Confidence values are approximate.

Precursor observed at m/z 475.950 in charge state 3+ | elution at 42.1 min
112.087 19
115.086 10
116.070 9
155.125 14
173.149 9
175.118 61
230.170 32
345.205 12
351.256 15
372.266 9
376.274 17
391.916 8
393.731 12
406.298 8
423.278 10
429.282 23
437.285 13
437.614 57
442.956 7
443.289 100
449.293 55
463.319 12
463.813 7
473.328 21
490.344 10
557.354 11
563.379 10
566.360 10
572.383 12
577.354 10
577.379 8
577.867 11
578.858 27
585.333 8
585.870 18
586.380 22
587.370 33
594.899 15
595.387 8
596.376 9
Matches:
#1 [+229.1629]-K[+229.1629]RLS[+79.9663]VER | almost certain, 98%
Formula: C53[13C]8H111N16[15N]2O18P
Matched intensity: 33%
Bond coverage: 2 of 6
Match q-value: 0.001
Protein: DNA topoisomerase 2-alpha (TOP2A, P11388)
Location: 26-32
Taxon: Homo sapiens
Order not fixed by the main ion series: K1-R2, L3-E6
Ion assignments:
- 443.289: precursor-H3PO4^3
- 175.118: y1
- 230.170: intact tag
- 112.087: imm. R-NH3
- 463.319: b4-H3PO4^2
- 372.266: b2^2
- 585.333: y5-H3PO4
- 577.379: b6-H3PO4^2

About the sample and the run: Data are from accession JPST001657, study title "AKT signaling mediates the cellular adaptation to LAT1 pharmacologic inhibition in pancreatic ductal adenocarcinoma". organism=Homo sapiens. The study asks how pancreatic cancer cells adapt to pharmacologic inhibition of the amino acid transporter LAT1. MIA PaCa-2 cells were treated with the LAT1 inhibitor JPH203, and a second experiment combined it with the AKT inhibitor MK-2206. Each experiment is one TMT-multiplexed set: the phosphoproteomics set was enriched by IMAC and run as several fractions, and the combination set was run as two runs. Digestion protease: trypsin. For these measurements the instrument was Q Exactive.